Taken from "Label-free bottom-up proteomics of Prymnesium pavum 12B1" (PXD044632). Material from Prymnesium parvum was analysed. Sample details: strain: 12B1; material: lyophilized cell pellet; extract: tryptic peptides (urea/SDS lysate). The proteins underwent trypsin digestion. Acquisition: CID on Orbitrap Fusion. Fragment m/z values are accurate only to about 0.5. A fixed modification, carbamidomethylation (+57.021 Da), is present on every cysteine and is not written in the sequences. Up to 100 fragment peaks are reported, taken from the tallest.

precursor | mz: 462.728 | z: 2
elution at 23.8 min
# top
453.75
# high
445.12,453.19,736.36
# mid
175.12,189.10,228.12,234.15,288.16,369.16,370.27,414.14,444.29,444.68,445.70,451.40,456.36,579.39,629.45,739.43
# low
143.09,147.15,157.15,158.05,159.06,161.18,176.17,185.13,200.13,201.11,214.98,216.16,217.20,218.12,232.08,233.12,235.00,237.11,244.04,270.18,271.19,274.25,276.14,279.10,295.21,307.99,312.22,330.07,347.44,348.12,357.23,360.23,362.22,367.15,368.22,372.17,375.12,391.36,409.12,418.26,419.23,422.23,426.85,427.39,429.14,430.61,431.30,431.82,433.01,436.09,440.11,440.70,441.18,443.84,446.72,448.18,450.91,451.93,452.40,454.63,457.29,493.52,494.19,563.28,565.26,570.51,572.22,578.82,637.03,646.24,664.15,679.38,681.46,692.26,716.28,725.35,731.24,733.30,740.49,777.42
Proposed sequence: STGNNYLR (0.99)
Elemental formula: C38H61N13O14
Monoisotopic mass: 923.4461 Da
Share of listed intensity explained: 33%
Cleavages seen: 5 of 7
Order taken from the database: S1-T2, N5-Y6
Peak labels:
mz,ion
175.12,y1
189.10,b2
218.12,a3
228.12,b3-H2O
288.16,y2
360.23,b4
453.75,precursor-H2O(2+)
679.38,y5
733.30,b7-NH3
736.36,y6